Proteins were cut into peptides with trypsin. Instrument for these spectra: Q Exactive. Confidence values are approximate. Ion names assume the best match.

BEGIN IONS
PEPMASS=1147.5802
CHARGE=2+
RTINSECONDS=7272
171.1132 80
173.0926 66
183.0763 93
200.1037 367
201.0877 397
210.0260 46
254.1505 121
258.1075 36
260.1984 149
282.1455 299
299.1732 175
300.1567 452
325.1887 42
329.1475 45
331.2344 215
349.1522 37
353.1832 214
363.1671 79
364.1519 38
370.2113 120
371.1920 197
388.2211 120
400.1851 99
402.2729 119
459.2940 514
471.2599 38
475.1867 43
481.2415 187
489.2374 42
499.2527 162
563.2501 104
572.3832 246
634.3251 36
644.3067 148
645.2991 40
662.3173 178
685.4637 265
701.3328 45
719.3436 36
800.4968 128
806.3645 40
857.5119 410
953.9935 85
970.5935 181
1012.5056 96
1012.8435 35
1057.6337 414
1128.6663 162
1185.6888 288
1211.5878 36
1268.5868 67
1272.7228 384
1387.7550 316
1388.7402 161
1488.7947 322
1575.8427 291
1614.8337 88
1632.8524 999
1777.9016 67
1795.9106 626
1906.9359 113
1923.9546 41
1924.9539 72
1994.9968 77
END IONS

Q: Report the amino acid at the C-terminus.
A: Lysine, written K.

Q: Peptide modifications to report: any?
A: Modifications to report: none.

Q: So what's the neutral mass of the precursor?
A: It is 2293.146 Da, since (m/z − 1.00728) × 2 gives that value.

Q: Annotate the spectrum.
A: 260.20 -> y2 +LK | 331.23 -> y3 +A | 402.27 -> y4 +A | 459.29 -> y5 +G | 572.38 -> y6 +L | 685.46 -> y7 +I | 800.50 -> y8 +D | 857.51 -> y9 +G | 970.59 -> y10 +L | 1057.63 -> y11 +S | 1128.67 -> y12 +A | 1185.69 -> y13 +G | 1272.72 -> y14 +S | 1387.76 -> y15 +D | 1488.79 -> y16 +T | 1575.84 -> y17 +S | 1632.85 -> y18 +G | 1795.91 -> y19 +Y | 1995.00 -> y21 +AQ | 201.09 -> b2 +EA | 300.16 -> b3 +V | 371.19 -> b4 +A | 499.25 -> b5 +Q | 662.32 -> b6 +Y | 719.34 -> b7 +G | 806.36 -> b8 +S | 1614.83 -> y18-H2O | 1777.90 -> y19-H2O | 1906.94 -> y20-NH3 | 183.08 -> b2-H2O | 282.15 -> b3-H2O | 353.18 -> b4-H2O | 481.24 -> b5-H2O | 644.31 -> b6-H2O | 701.33 -> b7-H2O | 173.09 -> a2 | 471.26 -> a5 | 634.33 -> a6 | 171.11 -> int. AV | 200.10 -> int. AQ | 299.17 -> int. VAQ | 349.15 -> int. QYG | 363.17 -> int. AQY | 370.21 -> int. AVAQ

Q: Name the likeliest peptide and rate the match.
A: EAVAQYGSTDSGASLGDILGAALK
Confidence in the match: confident